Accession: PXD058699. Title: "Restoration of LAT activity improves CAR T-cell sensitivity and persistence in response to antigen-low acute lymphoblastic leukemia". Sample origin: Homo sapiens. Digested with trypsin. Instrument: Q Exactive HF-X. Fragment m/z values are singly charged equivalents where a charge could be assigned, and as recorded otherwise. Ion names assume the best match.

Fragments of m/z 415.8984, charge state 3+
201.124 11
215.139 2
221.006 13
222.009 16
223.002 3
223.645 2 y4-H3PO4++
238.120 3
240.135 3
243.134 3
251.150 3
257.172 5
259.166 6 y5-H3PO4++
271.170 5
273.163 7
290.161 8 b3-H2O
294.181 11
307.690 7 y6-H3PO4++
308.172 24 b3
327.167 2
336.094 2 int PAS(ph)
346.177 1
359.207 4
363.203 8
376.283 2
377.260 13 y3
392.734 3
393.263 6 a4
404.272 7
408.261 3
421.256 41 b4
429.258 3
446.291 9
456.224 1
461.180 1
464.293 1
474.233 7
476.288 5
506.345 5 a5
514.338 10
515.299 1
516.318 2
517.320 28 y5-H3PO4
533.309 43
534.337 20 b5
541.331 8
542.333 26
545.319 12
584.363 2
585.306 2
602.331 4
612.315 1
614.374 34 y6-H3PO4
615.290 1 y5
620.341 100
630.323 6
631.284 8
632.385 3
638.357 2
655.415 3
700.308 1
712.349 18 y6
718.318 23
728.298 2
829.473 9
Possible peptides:
1. HGLLLPAS(ph)PVR(+6): high
Mods: phosphorylation on S8 and a heavy SILAC label on R11 | Calculated mass: 1244.6738 Da | Precursor error: -0.3 ppm | Matched intensity: 35% | Protein's organism: Homo sapiens | Observed mass: 1244.673 Da